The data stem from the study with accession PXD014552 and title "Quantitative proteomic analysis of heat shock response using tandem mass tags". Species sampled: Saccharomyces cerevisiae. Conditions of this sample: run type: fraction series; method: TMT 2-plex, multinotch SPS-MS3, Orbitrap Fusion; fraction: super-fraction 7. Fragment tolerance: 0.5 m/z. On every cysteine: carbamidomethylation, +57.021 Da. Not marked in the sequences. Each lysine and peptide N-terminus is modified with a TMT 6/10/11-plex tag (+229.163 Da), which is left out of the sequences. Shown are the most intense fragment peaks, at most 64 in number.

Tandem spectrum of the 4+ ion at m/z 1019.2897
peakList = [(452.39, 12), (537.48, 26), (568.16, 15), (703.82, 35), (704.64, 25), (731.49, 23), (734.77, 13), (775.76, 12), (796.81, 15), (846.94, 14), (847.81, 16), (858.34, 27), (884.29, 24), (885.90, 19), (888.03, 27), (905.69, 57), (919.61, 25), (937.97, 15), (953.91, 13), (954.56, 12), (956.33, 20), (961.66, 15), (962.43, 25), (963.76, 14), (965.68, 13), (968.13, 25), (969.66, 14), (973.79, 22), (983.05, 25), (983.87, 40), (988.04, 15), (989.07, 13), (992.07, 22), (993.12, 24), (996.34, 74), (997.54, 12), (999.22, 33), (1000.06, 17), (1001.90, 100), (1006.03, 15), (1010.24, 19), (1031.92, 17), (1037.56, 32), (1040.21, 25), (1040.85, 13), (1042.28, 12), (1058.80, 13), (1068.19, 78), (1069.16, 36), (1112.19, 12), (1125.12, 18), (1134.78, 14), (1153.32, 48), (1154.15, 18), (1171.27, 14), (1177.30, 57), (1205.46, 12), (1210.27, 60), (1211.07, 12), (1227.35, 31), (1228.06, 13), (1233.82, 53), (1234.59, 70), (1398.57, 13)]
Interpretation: none found
Precursor neutral mass: 4073.130 Da